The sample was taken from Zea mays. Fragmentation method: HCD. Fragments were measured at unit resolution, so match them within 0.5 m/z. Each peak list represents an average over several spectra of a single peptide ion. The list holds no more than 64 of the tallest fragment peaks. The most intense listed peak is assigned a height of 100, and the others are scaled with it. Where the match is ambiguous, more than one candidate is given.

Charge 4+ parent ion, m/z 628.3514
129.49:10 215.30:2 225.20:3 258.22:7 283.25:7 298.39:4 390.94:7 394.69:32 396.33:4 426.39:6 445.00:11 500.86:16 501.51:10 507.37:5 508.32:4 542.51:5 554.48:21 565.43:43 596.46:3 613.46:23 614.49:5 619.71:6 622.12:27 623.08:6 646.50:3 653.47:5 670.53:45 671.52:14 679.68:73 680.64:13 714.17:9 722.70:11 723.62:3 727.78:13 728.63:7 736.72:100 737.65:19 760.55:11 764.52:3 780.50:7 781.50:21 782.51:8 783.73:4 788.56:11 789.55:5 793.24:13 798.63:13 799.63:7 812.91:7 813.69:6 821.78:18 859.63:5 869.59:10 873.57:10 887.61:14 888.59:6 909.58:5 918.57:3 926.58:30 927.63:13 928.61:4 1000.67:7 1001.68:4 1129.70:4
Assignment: RIGVQPHVIELDNLGAQGPQLQK, 0.99
PTMs: none; Residues the ladder does not order: R1-V4, P6-H7, P19-K23
What each peak is: b13^2 736.72, b12^2 679.68, y6 670.53, b10^2 565.43, b7^2 394.69, y9 926.58, b11^2 622.12, y5 613.46, b5 554.48, y7-NH3 781.50, b15^2 821.78, b9^2 500.86, y6 13C 671.52, b8 887.61, y7 798.63, b13-H2O^2 727.78, y9 13C 927.63, b14^2 793.24, a7 760.55, b7 788.56, y8 869.59, y7-NH3 13C 782.51, b9 1000.67, y2-NH3 258.22, y7-H2O 780.50, y7 13C 799.63, b8 13C 888.59, b4 426.39, b7 13C 789.55, a8 859.63, y5 13C 614.49, y9-NH3 909.58, b9 13C 1001.68, b10 1129.70, y5-NH3 596.46